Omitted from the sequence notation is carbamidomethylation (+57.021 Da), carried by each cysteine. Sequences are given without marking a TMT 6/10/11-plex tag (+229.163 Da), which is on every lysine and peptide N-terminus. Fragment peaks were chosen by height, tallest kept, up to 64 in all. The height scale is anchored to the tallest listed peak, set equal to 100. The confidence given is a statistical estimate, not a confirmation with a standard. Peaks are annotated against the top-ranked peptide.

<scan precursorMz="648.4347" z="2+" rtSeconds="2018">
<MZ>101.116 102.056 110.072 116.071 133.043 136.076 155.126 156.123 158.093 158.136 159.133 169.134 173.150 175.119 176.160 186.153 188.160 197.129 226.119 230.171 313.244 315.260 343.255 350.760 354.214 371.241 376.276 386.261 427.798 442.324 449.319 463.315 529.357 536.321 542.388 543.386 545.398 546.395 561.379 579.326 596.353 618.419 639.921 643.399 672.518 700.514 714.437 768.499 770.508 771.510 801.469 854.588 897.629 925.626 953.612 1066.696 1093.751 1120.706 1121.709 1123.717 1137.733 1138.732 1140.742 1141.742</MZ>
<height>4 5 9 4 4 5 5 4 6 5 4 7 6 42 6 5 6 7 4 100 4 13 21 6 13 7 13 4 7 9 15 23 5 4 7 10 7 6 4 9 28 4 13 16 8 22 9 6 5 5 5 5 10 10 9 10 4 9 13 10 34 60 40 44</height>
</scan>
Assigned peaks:
- y1 +R, 175.119
- y3 +PV, 371.241
- y6 +PGA, 596.353
- y7 +K, 953.612
- b1 +L, 343.255
- b2 +K, 700.514
- b4 +PG, 854.588
- b4++, 427.798
- b5 +A, 925.626
- b5++, 463.315
- b7++ +PV, 561.379
- y1-NH3, 158.093
- y3-NH3, 354.214
- y6-NH3, 579.326
- a1, 315.260
- a2, 672.518
- a5, 897.629
- precursor-NH3++, 639.921
- int PGA, 226.119
- intact tag, 230.171
Interpretation: LKPGAPVR [near certain, 98%]
Monoisotopic mass: 1294.8491 Da
Precursor mass error: +4.4 ppm
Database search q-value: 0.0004
From protein: Filamin-C (Flnc, Q8VHX6)
Protein positions: 263-270
Order taken from the database: P3-G4, P6-V7

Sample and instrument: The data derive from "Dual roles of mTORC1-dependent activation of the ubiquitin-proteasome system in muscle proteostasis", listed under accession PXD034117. The sample derives from Mus musculus. Protein cleavage by trypsin. Data acquired on Q Exactive HF.